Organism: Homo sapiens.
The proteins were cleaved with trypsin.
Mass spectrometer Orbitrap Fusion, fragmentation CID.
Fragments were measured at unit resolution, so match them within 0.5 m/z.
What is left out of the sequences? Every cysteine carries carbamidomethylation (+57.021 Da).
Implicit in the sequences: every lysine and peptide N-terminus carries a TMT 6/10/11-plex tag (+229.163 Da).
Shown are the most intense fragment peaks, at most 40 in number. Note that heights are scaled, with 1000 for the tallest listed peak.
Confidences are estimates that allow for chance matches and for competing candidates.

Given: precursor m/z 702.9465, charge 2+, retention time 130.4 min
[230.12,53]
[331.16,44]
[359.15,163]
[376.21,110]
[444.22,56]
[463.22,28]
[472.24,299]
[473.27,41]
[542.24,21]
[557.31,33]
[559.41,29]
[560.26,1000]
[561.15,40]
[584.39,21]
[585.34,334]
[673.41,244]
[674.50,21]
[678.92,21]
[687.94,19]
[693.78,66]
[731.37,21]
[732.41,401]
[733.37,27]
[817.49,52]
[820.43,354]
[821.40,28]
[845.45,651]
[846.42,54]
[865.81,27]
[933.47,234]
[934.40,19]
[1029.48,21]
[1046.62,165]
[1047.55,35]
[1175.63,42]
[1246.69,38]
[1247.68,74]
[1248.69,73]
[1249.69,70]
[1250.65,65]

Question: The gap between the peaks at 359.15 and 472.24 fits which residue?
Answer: Difference 113.09, in line with leucine or isoleucine (L/I) (residue mass 113.08).

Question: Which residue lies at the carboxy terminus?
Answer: It is lysine (K).

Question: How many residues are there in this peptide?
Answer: The peptide is 8 residues long.

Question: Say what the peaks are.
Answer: a1 (331.16) | b1 (359.15) | y1 (376.21) | a2 (444.22) | y2 (463.22) | b2 (472.24) | b2+i (473.27) | y3-H2O (542.24) | a3 (557.31) | y3 (560.26) | y3+i (561.15) | b3 (585.34) | y4 (673.41) | y4+i (674.50) | b4 (732.41) | b4+i (733.37) | a5 (817.49) | y5 (820.43) | y5+i (821.40) | b5 (845.45) | b5+i (846.42) | y6 (933.47) | y6+i (934.40) | b7 (1029.48) | y7 (1046.62) | y7+i (1047.55)

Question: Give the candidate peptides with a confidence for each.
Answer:
#1 EIIFLPSK (99%)